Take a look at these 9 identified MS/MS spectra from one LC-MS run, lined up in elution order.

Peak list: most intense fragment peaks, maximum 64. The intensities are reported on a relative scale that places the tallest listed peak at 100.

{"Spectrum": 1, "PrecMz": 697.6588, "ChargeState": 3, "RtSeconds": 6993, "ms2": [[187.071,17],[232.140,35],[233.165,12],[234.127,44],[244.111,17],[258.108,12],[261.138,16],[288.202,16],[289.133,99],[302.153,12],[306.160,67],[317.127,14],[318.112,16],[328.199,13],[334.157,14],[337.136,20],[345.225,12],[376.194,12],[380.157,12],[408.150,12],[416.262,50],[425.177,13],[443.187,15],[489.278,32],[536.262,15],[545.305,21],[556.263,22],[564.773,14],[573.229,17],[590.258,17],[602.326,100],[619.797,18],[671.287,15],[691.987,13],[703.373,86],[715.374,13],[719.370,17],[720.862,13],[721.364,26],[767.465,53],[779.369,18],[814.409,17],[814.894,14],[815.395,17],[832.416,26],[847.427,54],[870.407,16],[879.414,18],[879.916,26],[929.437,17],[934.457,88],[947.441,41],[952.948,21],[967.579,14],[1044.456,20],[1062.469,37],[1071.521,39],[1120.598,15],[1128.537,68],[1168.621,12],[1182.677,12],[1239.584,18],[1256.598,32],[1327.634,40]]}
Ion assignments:
| m/z | ion |
|---|---|
| 934.457 | y9 |
| 1128.537 | y11 |
| 306.160 | a2 |
| 847.427 | y8 |
| 1327.634 | y13 |
| 1071.521 | y10 |
| 1256.598 | y12 |
| 489.278 | y4 |
| 879.916 | y17(2+) 13C |
| 556.263 | y11-NH3(2+) |
| 952.948 | y18(2+) |
| 879.414 | y17(2+) |
| 619.797 | y12-H2O(2+) |
| 719.370 | y6 |
| 815.395 | y16(2+) 13C |
| 318.112 | int EGM |
| 870.407 | y17-H2O(2+) |
| 536.262 | y10(2+) |
| 334.157 | b2 |
| 814.894 | y16(2+) |
| 564.773 | y11(2+) |
| 720.862 | y14(2+) |
| 691.987 | precursor-NH3(3+) |
| 302.153 | int GML |
| 376.194 | y3 |
Suggested sequence: WFEGMLAQGHSGATEISNR (0.99)
Elemental formula: C90H135N27O29S
Share of listed intensity explained: 41%
Source protein: magnesium chelatase (CT1955, H2VFJ5)

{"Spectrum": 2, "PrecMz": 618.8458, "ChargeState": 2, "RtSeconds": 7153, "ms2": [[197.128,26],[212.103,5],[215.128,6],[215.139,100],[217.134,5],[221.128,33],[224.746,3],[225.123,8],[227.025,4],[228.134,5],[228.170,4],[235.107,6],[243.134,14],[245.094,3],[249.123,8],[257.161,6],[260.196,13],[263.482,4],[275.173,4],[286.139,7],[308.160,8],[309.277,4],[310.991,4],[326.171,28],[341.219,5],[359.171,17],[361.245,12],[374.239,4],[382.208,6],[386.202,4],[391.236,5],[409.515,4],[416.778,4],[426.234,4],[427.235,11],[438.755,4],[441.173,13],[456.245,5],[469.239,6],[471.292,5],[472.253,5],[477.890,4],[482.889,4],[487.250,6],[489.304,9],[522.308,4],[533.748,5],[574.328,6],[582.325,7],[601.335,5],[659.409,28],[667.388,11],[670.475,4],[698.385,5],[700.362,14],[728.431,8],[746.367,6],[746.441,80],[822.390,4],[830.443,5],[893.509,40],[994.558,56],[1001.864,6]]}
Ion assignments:
| m/z | ion |
|---|---|
| 215.139 | a2 |
| 746.441 | y7 |
| 994.558 | y9 |
| 893.509 | y8 |
| 221.128 | int TF-CO |
| 326.171 | b3-H2O |
| 659.409 | y6 |
| 243.134 | b2 |
| 260.196 | y2 |
| 361.245 | y3 |
| 489.304 | y4 |
| 225.123 | b2-H2O |
| 249.123 | int TF |
| 728.431 | y7-H2O |
| 235.107 | int FS |
| 471.292 | y4-H2O |
| 386.202 | int SGLQ |
Suggested sequence: EITFSGLQTIK (0.99)
Elemental formula: C56H93N13O18
Share of listed intensity explained: 61%
Source protein: Outer membrane protein assembly factor BamA (CT0266, Q8KFQ6)

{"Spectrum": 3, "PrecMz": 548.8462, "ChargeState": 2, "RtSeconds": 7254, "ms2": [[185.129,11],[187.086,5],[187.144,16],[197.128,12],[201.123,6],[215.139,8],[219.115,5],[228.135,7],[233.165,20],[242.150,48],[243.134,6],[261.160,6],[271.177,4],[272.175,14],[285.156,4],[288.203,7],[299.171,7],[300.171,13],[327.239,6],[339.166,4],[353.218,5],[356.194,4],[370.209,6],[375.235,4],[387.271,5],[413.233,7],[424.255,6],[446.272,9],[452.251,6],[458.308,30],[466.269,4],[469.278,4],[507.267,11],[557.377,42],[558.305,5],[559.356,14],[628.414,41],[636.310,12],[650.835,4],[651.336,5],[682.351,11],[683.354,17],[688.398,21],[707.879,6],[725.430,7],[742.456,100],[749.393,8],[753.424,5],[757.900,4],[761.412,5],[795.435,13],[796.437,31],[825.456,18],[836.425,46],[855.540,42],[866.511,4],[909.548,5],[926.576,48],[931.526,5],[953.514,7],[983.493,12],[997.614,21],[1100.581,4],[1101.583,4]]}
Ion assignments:
| m/z | ion |
|---|---|
| 742.456 | y7 |
| 242.150 | b3 |
| 926.576 | y9 |
| 855.540 | y8 |
| 557.377 | y5 |
| 628.414 | y6 |
| 458.308 | y4 |
| 997.614 | y10 |
| 185.129 | int AL |
| 299.171 | int ALN |
| 288.203 | y2 |
| 228.135 | int LN |
| 725.430 | y7-NH3 |
| 370.209 | int AALN |
| 452.251 | b5-NH3 |
| 387.271 | y3 |
| 909.548 | y9-NH3 |
| 469.278 | b5 |
| 285.156 | int NAV |
| 271.177 | y2-NH3 |
| 356.194 | int NAVA |
Suggested sequence: VAALNAVAVLR (0.99)
Elemental formula: C49H89N15O13
Share of listed intensity explained: 51%
Source protein: Endoribonuclease L-PSP/chorismate mutase-like domain-containing protein (CT1173, Q8KD81)
Another precursor seems to contribute: KTIEAFQHELASIR [z=3] - y3 375.235, y4 446.272, y5 559.356, y6 688.398, y7 825.456, y8 953.514, y9 1100.581

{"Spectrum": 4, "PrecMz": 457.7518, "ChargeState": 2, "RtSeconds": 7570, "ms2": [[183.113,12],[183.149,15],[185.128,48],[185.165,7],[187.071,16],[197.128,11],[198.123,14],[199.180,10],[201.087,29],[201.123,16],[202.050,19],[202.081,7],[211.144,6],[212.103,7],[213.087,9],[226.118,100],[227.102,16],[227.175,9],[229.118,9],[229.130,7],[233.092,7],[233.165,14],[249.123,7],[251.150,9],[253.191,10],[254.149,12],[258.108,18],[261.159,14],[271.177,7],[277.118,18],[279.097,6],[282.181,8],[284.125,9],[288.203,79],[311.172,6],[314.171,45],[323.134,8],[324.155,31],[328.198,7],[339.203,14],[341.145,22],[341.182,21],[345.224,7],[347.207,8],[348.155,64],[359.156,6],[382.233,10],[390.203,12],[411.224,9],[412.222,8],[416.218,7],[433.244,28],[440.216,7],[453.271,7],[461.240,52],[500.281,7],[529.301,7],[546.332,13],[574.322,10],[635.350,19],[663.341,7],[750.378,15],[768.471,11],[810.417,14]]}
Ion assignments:
| m/z | ion |
|---|---|
| 226.118 | y2-H2O |
| 348.155 | int AEF |
| 461.240 | b4 |
| 185.128 | b2 |
| 314.171 | b3 |
| 324.155 | y3-NH3 |
| 433.244 | a4 |
| 341.182 | y3 |
| 227.102 | y2-NH3 |
| 339.203 | int LPQ |
| 546.332 | a5 |
| 390.203 | int EFL |
| 574.322 | b5 |
Suggested sequence: IAEFLPQP (0.95)
Elemental formula: C44H67N9O12
Share of listed intensity explained: 43%
Source protein: Guanylate kinase (gmk, Q8KFS5)

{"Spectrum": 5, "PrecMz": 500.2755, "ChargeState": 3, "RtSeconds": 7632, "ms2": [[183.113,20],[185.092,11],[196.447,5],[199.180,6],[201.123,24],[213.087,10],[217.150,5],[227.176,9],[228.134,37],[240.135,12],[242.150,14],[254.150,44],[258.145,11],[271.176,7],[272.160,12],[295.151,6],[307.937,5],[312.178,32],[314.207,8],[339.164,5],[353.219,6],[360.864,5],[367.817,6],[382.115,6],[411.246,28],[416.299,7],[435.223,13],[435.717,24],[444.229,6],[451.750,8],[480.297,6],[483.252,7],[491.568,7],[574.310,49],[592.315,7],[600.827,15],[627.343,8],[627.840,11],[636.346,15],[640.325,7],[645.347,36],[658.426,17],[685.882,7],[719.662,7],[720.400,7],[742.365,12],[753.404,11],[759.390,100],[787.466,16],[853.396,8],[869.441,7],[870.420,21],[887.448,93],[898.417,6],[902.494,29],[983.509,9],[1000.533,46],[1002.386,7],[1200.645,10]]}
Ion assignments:
| m/z | ion |
|---|---|
| 759.390 | y6 |
| 887.448 | y7 |
| 574.310 | y4 |
| 1000.533 | y8 |
| 254.150 | int ASL-H2O |
| 228.134 | b3 |
| 645.347 | y5 |
| 312.178 | y2 |
| 411.246 | y3 |
| 201.123 | int SL |
| 435.717 | y7-NH3(2+) |
| 870.420 | y7-NH3 |
| 183.113 | int SL-H2O |
| 636.346 | y11(2+) |
| 600.827 | y10(2+) |
| 242.150 | int LQ |
| 240.135 | int VAS-H2O |
| 742.365 | y6-NH3 |
| 272.160 | int ASL |
| 258.145 | int VAS |
| 627.840 | y11-H2O(2+) 13C |
| 1200.645 | y10 |
| 983.509 | y8-NH3 |
| 227.176 | int LL |
| 314.207 | int SLL |
| 627.343 | y11-H2O(2+) |
| 592.315 | y10-NH3(2+) |
| 685.882 | y12(2+) |
| 444.229 | y7(2+) |
| 199.180 | int LL-CO |
| 295.151 | y2-NH3 |
Suggested sequence: GAVASLLQNAYVHR (0.99)
Elemental formula: C66H107N21O19
Share of listed intensity explained: 75%
Source protein: Magnesium-chelatase 67 kDa subunit (bchD, Q93SW0)

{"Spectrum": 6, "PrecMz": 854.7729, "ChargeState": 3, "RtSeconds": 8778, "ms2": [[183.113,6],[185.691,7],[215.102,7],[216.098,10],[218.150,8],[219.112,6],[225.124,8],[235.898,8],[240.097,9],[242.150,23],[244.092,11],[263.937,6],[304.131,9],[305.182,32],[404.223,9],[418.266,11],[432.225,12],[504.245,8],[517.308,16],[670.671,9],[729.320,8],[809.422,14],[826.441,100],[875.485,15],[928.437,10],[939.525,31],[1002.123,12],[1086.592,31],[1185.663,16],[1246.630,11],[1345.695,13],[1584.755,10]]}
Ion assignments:
| m/z | ion |
|---|---|
| 305.182 | y3 |
| 242.150 | b2 |
| 875.485 | y8 |
| 1345.695 | y12 |
| 244.092 | int DAG |
| 418.266 | y4 |
| 1246.630 | y11 |
| 729.320 | b7-NH3 |
| 504.245 | b4 |
| 225.124 | b2-NH3 |
| 218.150 | y2 |
Suggested sequence: LQFDAGNVTSLAVDQQESQLLSAK (0.90)
Elemental formula: C110H180N30O40
Share of listed intensity explained: 31%
Source protein: Multidrug resistance protein, FusA/NodT family (CT1286, Q8KCX1)
Another precursor seems to contribute: YGVGM(+15.99)VFLPPDLTQR [z=2] - y3 404.223, y4 517.308, y7 826.441, y8 939.525, y9 1086.592, y10 1185.663

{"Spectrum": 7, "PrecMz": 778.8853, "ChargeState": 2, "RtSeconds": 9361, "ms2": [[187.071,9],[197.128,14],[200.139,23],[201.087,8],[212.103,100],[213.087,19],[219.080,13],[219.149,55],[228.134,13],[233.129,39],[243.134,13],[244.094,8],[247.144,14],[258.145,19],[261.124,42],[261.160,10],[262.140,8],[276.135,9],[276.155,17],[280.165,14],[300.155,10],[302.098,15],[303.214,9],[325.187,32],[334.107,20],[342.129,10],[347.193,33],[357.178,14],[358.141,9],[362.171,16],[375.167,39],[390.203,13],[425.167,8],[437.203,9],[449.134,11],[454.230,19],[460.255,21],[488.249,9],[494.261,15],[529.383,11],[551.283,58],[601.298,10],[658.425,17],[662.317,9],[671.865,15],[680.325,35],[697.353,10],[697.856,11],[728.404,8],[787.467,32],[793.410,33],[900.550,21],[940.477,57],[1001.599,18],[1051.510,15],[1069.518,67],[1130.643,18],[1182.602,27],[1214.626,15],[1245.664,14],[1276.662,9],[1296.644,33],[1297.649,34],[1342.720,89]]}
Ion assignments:
| m/z | ion |
|---|---|
| 1069.518 | y9 |
| 551.283 | y5 |
| 940.477 | y8 |
| 261.124 | b2 |
| 375.167 | b3 |
| 233.129 | a2 |
| 680.325 | y6 |
| 1297.649 | y11 13C |
| 793.410 | y7 |
| 1296.644 | y11 |
| 347.193 | y3 |
| 325.187 | int PNI |
| 1182.602 | y10 |
| 460.255 | a4 |
| 258.145 | y2-H2O |
| 454.230 | int PNIE |
| 276.155 | y2 |
| 494.261 | y4 |
| 1051.510 | y9-H2O |
| 357.178 | int NIE |
| 390.203 | int IEF |
| 697.856 | y12(2+) 13C |
| 697.353 | y12(2+) |
| 300.155 | int LEG |
| 601.298 | int PNIEF |
| 358.141 | b3-NH3 |
| 276.135 | int GFA |
| 488.249 | b4 |
| 662.317 | y6-H2O |
Suggested sequence: YPNIEFLEGFAEK (0.99)
Elemental formula: C74H105N15O22
Share of listed intensity explained: 52%
Source protein: Demethylmenaquinone methyltransferase (menG, Q8KF69)
Another precursor seems to contribute: FVDAM(+15.99)ADDLPDETIEEIIRK [z=3] - b2 247.144, y2 303.214, b3 362.171, y4 529.383, y5 658.425, y6 787.467, y7 900.550, y8 1001.599, y9 1130.643, y10 1245.664, y11 1342.720

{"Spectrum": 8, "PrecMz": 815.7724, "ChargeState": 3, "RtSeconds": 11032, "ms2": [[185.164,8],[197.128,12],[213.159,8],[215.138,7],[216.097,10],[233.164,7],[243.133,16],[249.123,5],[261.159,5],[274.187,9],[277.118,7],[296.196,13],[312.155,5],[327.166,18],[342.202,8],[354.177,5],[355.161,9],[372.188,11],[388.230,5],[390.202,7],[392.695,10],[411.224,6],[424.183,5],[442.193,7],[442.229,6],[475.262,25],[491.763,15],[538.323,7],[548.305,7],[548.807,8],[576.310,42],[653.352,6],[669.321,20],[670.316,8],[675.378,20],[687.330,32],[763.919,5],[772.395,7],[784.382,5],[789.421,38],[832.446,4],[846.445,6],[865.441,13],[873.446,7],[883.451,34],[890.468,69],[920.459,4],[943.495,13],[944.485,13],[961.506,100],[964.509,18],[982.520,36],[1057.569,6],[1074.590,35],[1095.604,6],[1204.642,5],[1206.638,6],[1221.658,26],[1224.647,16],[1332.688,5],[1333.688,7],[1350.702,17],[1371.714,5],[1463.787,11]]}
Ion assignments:
| m/z | ion |
|---|---|
| 961.506 | y9 |
| 890.468 | y8 |
| 576.310 | y5 |
| 789.421 | y7 |
| 982.520 | b10 |
| 1074.590 | y10 |
| 883.451 | b9 |
| 687.330 | b7 |
| 1221.658 | y11 |
| 475.262 | y4 |
| 669.321 | b7-H2O |
| 675.378 | y6 |
| 964.509 | b10-H2O |
| 1350.702 | y12 |
| 243.133 | int IE |
| 1224.647 | b12 |
| 865.441 | b9-H2O |
| 296.196 | int PVV |
| 943.495 | y9-H2O |
| 944.485 | y9-NH3 |
| 197.128 | int PV |
| 1463.787 | y13 |
| 372.188 | b4 |
| 216.097 | b2 |
| 274.187 | y2 |
| 355.161 | b4-NH3 |
| 342.202 | int VIE |
| 213.159 | int VI |
| 185.164 | int VI-CO |
| 233.164 | int FI-CO |
| 390.202 | int IEF |
| 442.193 | b5-NH3 |
| 215.138 | int IE-CO |
| 772.395 | y7-NH3 |
| 538.323 | int PVVIE |
| 873.446 | y8-NH3 |
| 277.118 | int EF |
| 1333.688 | y12-H2O 13C |
| 1057.569 | y10-NH3 |
| 1206.638 | b12-H2O |
| 411.224 | int DPVV |
| 1095.604 | b11 |
| 354.177 | b4-H2O |
| 1332.688 | y12-H2O |
| 1204.642 | y11-NH3 |
| 1371.714 | b13 |
| 388.230 | y3 |
| 249.123 | int EF-CO |
| 784.382 | b8 |
| 312.155 | int DPV |
| 261.159 | int FI |
Suggested sequence: QSGVSLDPVVIEFIATNVTSNVR (0.99)
Elemental formula: C107H177N29O36
Share of listed intensity explained: 89%
Source protein: Chromosomal replication initiator protein DnaA (dnaA, Q8KGG6)

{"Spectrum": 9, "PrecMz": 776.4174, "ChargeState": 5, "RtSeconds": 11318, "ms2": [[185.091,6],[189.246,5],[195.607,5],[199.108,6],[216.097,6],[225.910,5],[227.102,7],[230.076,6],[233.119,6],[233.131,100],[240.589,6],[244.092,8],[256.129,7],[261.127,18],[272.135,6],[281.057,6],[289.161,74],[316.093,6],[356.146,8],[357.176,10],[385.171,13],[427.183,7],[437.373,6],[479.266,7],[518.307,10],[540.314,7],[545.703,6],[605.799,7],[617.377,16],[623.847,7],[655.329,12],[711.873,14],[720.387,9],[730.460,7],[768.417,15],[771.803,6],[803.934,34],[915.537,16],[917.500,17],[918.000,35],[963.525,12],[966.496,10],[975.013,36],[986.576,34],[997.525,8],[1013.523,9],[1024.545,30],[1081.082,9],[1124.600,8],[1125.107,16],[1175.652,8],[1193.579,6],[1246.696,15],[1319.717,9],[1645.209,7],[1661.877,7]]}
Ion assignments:
| m/z | ion |
|---|---|
| 233.131 | a2 |
| 289.161 | y2 |
| 975.013 | y17(2+) |
| 918.000 | y16(2+) 13C |
| 803.934 | y14(2+) |
| 1024.545 | y18(2+) |
| 261.127 | b2 |
| 917.500 | y16(2+) |
| 1125.107 | y20(2+) 13C |
| 617.377 | int PLGLHV |
| 1246.696 | b12 |
| 768.417 | y13(2+) |
| 711.873 | y12(2+) |
| 385.171 | int PSAE |
| 655.329 | y11(2+) |
| 966.496 | y17-NH3(2+) |
| 518.307 | int PLGLH |
| 1081.082 | y19(2+) |
| 1175.652 | b11 |
| 1124.600 | y20(2+) |
| 623.847 | b12(2+) |
| 256.129 | int APS |
| 227.102 | int PE |
| 605.799 | y10(2+) |
| 1193.579 | y10-NH3 |
| 199.108 | int PE-CO |
| 185.091 | int PS |
| 272.135 | y2-NH3 |
| 230.076 | int DN |
Suggested sequence: M(+15.99)IPLGLHVLGQAPSAESLVDNLALLVSHSRPELDNR (0.90)
Elemental formula: C169H281N49O53S
Share of listed intensity explained: 71%
Source protein: magnesium chelatase (bchH-1, Q8KB39)

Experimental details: The sample material stems from Chlorobaculum tepidum TLS. Label-free proteomics of the green sulfur bacterium Chlorobaculum tepidum at different metabolic states: sulfur production (10 h), start (20 h) and end (40 h) of sulfur consumption after incubation. Whole cell lysates and purified extracellular sulfur globules were analysed. Enzyme used for proteolysis: trypsin. The fragments were produced by HCD.